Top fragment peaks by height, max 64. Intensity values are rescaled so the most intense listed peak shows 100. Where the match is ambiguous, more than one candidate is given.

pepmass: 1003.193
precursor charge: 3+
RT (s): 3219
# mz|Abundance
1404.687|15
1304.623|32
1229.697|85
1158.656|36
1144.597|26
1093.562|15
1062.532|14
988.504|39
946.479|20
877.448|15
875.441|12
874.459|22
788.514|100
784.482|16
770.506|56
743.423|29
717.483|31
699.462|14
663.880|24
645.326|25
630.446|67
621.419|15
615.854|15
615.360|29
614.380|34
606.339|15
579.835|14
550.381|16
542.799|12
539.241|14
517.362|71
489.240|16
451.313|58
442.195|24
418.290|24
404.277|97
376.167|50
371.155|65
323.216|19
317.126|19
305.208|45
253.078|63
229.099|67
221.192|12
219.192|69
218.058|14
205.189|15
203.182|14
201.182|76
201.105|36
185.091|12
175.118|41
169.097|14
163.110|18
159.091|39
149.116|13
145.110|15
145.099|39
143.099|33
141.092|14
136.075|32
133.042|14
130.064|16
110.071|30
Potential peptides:
#1 (+304.21)-VIISAPSADAPMFVC(+57.02)GVNMEK(+304.21)Y (99%)
Mods: an iTRAQ 8-plex tag on the N-terminus, carbamidomethylation on C15 and an iTRAQ 8-plex tag on K21 | Elemental formula: C120[13C]14H215N31[15N]2O38S3 | Calculated monoisotopic mass: 3006.5478 Da | Bonds covered: 13 of 21 | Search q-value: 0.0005
Fragment annotation: 133.042: immonium C(cam) | 136.075: immonium Y | 305.208: intact tag | 317.126: int VC(+57.02)G | 371.155: int PSAD | 376.167: int PMF | 404.277: b1 | 517.362: b2 | 539.241: int PSADAP | 614.380: y2 | 630.446: b3 | 699.462: b4-H2O | 717.483: b4 | 743.423: y3 | 770.506: b5-H2O | 788.514: b5 | 874.459: y4 | 988.504: y5 | 1144.597: y7 | 1158.656: b9 | 1229.697: b10 | 1304.623: y8

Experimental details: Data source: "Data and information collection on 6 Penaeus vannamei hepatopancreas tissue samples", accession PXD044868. Sample organism: Penaeus vannamei. Shrimp (Penaeus vannamei) were injected with dsRNA against interferon regulatory factor (PvIRF) or control EGFP dsRNA, then infected with white spot syndrome virus 12 h later. Hepatopancreas was collected 12 h after infection, pooled into three subgroups per group, and profiled by iTRAQ quantitative proteomics. Sample details: material: hepatopancreas; treatment: white spot syndrome virus infection; time: 12 h post infection. Proteolytic enzyme: trypsin. Which instrument? Q Exactive HF.